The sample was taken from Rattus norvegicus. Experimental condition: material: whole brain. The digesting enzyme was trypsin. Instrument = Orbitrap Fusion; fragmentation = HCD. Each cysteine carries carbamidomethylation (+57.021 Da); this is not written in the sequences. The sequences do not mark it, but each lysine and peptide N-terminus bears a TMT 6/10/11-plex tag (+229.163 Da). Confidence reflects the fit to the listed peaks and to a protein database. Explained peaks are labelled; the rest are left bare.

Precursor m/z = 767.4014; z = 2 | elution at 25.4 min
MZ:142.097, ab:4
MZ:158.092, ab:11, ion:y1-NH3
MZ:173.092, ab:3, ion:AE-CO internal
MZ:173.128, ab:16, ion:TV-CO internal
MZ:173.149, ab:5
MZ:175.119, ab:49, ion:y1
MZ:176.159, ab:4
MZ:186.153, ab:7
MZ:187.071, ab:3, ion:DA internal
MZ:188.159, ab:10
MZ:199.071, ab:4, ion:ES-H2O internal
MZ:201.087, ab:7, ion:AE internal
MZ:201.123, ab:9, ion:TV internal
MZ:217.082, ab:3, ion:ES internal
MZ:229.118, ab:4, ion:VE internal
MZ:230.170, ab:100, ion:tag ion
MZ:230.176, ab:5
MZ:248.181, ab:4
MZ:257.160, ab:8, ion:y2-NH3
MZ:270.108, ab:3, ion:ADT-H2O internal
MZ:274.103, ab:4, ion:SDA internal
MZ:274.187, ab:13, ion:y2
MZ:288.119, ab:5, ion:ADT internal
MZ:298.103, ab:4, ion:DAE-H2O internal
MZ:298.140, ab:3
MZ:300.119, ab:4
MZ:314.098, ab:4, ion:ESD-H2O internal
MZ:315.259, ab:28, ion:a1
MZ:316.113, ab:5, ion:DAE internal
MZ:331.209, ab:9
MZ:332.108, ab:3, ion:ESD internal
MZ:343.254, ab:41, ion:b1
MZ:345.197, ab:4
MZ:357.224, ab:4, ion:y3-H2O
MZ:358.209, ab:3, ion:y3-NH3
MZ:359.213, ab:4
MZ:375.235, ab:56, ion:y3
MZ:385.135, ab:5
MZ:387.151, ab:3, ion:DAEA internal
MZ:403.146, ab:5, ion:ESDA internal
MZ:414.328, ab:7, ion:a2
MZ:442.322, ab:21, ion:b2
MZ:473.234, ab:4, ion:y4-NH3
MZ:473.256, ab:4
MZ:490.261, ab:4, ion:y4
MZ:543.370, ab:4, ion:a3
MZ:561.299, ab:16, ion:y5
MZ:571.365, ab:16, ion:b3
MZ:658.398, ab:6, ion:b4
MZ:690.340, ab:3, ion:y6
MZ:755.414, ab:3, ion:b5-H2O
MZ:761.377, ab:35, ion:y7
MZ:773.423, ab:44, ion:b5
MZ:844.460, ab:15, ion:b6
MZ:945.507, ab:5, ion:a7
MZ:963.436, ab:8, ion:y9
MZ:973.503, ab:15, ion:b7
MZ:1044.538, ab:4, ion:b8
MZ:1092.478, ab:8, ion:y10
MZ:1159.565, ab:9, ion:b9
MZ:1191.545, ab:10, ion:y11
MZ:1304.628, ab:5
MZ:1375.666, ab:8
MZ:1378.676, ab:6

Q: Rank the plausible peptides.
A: LVESDAEADTVR
Reliability: 99%
Close rivals: none

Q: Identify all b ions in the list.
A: b1, b2, b3, b4, b5, b6, b7, b8 and b9.